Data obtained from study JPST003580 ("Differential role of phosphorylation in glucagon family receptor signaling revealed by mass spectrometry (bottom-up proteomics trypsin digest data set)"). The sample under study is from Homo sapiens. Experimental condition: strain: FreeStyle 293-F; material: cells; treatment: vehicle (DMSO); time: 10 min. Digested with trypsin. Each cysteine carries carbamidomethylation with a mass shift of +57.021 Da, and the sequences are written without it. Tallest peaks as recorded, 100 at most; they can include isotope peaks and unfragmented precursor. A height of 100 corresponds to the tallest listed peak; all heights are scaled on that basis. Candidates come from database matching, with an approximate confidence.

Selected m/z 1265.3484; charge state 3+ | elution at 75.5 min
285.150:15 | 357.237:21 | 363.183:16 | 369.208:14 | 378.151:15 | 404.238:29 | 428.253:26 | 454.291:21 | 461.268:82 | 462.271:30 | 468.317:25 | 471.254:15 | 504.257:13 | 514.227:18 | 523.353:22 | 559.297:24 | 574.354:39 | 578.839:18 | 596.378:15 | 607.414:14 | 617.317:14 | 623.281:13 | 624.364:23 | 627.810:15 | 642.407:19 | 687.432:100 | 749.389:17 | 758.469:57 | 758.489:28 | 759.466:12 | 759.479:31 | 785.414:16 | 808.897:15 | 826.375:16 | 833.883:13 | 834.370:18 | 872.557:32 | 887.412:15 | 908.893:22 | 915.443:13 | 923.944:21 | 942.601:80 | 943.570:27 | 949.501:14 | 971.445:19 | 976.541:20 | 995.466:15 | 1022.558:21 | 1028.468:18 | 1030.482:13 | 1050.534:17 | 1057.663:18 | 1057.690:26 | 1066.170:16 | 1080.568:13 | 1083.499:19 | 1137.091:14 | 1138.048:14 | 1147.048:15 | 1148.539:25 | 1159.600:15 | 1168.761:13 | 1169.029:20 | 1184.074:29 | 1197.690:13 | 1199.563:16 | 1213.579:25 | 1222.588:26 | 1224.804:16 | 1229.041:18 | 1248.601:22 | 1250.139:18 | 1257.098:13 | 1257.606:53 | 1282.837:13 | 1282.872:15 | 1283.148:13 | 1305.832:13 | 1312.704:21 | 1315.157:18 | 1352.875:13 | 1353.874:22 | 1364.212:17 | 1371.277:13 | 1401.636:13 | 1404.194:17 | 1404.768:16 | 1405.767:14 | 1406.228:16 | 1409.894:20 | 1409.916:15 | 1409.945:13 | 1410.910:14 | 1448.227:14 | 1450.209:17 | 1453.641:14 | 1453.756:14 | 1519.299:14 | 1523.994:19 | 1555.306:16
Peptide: EVAKMYSSFQVMYTVGYSLSLGALLLALAILGGLSK
Assignment confidence: 90%
Chemical formula: C176H285N39O49S2
Theoretical neutral mass: 3793.0450 Da
Bond coverage: 12 of 35
Protein: Glucagon receptor (GCGR, P47871)
Protein positions: 133-168
Organism: Homo sapiens
Order not shown by the fragments: E1-K4, Y6-M12, Y13-L21, A27-L28, G32-K36
Annotated peaks:
y5: 461.27
y6: 574.35
y7: 687.43
y8: 758.47
y10: 942.60
y12: 1168.76
y14: 1352.88
y15: 1409.92
b4: 428.25
b5: 559.30
b12: 1401.64
b23^2: 1257.10
b21-18^2: 1184.07
b23-17^2: 1248.60
b27-17^2: 1453.76
y5 iso1: 462.27
y8 iso1: 759.47
y14 iso1: 1353.87
y15 iso1: 1410.91